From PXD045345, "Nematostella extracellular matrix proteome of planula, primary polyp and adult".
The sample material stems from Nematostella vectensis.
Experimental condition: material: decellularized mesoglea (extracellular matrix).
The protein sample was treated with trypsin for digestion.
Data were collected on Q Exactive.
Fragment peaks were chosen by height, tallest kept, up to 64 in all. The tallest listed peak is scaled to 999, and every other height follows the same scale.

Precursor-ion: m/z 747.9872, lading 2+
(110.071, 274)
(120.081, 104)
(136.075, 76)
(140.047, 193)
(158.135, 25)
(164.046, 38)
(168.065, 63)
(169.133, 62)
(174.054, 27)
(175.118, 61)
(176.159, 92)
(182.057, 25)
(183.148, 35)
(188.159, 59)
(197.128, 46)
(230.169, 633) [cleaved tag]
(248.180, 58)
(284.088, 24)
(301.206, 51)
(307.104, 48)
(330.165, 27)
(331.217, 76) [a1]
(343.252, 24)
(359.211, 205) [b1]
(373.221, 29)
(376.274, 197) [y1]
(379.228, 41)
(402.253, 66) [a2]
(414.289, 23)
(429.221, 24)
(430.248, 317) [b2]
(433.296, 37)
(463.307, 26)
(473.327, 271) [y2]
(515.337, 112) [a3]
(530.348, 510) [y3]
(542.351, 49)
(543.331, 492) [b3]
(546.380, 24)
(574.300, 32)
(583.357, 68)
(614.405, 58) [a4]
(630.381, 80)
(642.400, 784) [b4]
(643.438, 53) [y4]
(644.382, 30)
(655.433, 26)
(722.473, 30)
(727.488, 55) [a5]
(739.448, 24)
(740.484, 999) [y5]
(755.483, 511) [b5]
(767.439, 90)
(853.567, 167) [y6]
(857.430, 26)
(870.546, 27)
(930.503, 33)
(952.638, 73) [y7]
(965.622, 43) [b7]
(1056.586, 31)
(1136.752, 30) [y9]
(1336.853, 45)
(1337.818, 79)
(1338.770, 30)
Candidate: [+229.1629]-Q[+0.9840]AIVIPIGPK[+229.1629] - near certain
Modifications: a TMT 6/10/11-plex tag on the N-terminus, deamidation on Q1 and a TMT 6/10/11-plex tag on K10
Elemental formula: C65[13C]8H125N13[15N]2O17
Calculated mass: 1493.9587 Da
Cleavages seen: 9 of 9
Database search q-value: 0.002
Measured neutral mass: 1493.960 Da
Stretches of unproven order: none